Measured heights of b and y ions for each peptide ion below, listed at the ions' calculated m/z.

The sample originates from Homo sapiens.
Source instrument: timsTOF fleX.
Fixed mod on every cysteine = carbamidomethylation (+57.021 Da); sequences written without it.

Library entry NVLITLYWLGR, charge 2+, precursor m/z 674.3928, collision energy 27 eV
picco 214.119 int. 78.8 = b2
picco 327.203 int. 71.7 = b3
picco 345.224 int. 38.4 = y3
picco 440.287 int. 59.6 = b4
picco 531.304 int. 38.4 = y4
picco 541.334 int. 35.4 = b5
picco 654.419 int. 28.3 = b6
picco 694.367 int. 100.0 = y5
picco 807.451 int. 52.5 = y6
picco 817.482 int. 24.2 = b7
picco 908.499 int. 59.6 = y7
picco 1021.583 int. 42.4 = y8
picco 1116.645 int. 74.8 = b9
picco 1134.667 int. 40.4 = y9
picco 1173.667 int. 55.6 = b10

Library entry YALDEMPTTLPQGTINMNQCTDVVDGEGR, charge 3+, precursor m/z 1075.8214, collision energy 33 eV
picco 418.204 int. 54.1 = y4
picco 533.231 int. 75.3 = y5
picco 592.261 int. 55.1 = b5
picco 632.300 int. 43.1 = y6
picco 675.291 int. 27.5 = y12^2
picco 723.302 int. 58.7 = b6
picco 731.368 int. 60.6 = y7
picco 797.833 int. 75.3 = y14^2
picco 846.395 int. 53.2 = y8
picco 854.375 int. 61.5 = y15^2
picco 1022.450 int. 77.1 = b9
picco 1045.965 int. 42.2 = y19^2
picco 1102.507 int. 85.3 = y20^2
picco 1107.474 int. 37.6 = y10
picco 1135.534 int. 10.1 = b10
picco 1252.081 int. 44.0 = y23^2
picco 1360.645 int. 27.5 = b12
picco 1439.636 int. 26.6 = y26^2
picco 1518.714 int. 100.0 = b14
picco 1631.799 int. 35.8 = b15

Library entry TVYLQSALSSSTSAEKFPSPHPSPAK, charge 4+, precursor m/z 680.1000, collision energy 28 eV
picco 477.271 int. 68.6 = b4
picco 499.287 int. 37.2 = y5
picco 596.827 int. 100.0 = y11^2
picco 692.361 int. 59.3 = b6
picco 733.399 int. 10.5 = y7
picco 790.907 int. 94.2 = y15^2
picco 877.939 int. 87.2 = y17^2
picco 917.484 int. 39.5 = y9
picco 921.455 int. 81.4 = y18^2
picco 977.997 int. 39.5 = y19^2
picco 1013.516 int. 88.4 = y20^2
picco 1057.032 int. 95.4 = y21^2

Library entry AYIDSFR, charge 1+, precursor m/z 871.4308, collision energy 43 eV
picco 235.108 int. 85.9 = b2
picco 322.187 int. 55.4 = y2
picco 409.219 int. 70.7 = y3
picco 463.219 int. 71.7 = b4
picco 550.251 int. 88.0 = b5
picco 637.330 int. 56.5 = y5
picco 697.319 int. 25.0 = b6
picco 800.394 int. 100.0 = y6